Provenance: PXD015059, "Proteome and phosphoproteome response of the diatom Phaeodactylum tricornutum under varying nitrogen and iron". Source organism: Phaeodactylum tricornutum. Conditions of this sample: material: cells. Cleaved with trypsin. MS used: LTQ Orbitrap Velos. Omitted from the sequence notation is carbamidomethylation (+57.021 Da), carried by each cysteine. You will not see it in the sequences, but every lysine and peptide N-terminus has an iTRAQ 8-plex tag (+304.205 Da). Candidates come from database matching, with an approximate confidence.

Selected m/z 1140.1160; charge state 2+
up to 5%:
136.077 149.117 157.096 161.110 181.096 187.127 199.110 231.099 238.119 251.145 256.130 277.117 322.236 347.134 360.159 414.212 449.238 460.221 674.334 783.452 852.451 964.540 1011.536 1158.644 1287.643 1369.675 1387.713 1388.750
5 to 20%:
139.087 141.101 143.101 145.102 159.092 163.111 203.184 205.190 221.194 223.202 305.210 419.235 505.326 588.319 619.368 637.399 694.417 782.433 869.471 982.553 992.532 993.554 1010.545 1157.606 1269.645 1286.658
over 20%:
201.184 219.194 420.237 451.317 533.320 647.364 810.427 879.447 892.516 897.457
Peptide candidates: {"DLNYSLFETPTGWK": 0.99}
PTMs: only the fixed ones; Formula: C92[13C]14H159N23[15N]2O30; Calculated mass: 2278.2095 Da; Precursor error: +3.5 ppm; Matched intensity: 68%; Bond coverage: 12 of 13; Taxon: Phaeodactylum tricornutum; Measured neutral mass: 2278.217 Da
Fragment matches:
* 136.077 = imm(Y)
* 159.092 = imm(W)
* 231.099 = int. ET
* 238.119 = int. PTG-H2O
* 256.130 = int. PTG
* 277.117 = int. FE
* 305.210 = intact tag
* 420.237 = b1+
* 451.317 = y1+
* 505.326 = a2+
* 533.320 = b2+
* 619.368 = a3+
* 637.399 = y2+
* 647.364 = b3+
* 694.417 = y3+
* 782.433 = a4+
* 810.427 = b4+
* 879.447 = b5-H2O+
* 892.516 = y5+
* 897.457 = b5+
* 982.553 = a6+
* 992.532 = b6-H2O+
* 993.554 = y6+
* 1010.545 = b6+
* 1157.606 = b7+
* 1269.645 = b8-NH3+
* 1286.658 = b8+
* 1369.675 = b9-H2O+
* 1387.713 = b9+